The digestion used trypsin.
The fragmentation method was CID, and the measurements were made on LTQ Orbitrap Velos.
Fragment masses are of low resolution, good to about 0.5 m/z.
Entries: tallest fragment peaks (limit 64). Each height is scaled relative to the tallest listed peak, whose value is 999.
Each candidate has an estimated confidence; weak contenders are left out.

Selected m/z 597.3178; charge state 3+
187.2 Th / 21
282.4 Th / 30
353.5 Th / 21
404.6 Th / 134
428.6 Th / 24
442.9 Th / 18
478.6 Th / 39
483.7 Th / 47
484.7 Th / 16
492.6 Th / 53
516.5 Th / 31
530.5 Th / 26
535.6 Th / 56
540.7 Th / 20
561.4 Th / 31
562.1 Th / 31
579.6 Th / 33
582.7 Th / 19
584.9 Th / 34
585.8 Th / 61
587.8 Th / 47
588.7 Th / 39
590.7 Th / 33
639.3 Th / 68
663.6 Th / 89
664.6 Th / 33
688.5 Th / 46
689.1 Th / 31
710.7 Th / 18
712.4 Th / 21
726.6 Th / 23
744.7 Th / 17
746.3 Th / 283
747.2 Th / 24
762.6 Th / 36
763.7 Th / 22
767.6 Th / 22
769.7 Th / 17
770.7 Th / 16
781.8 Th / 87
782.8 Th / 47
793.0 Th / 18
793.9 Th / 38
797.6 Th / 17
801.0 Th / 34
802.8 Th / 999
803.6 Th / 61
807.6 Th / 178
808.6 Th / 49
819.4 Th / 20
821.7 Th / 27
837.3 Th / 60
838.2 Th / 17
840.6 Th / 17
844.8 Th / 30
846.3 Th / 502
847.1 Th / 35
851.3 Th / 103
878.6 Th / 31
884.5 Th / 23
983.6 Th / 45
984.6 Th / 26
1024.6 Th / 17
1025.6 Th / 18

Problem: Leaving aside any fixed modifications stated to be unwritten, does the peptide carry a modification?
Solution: Yes, it is modified: a heavy SILAC label on K16.

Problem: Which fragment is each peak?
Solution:
y7	807.6
y7++	404.6
y8 +A	878.6
y9 +F	1025.6
y12++ +VNH	688.5
y13++ +D	746.3
y14++ +L	802.8
y15++ +S	846.3
b2 +VS	187.2
b9	983.6
b15++	819.4
y7 isotope	808.6
b9 isotope	984.6

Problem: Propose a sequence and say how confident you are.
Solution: VSLDVNHFAPDELTVK[+6.0201]
Certainty: very high

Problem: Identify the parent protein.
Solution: Heat shock protein beta-1 (HSPB1, P04792), residues 97 to 112.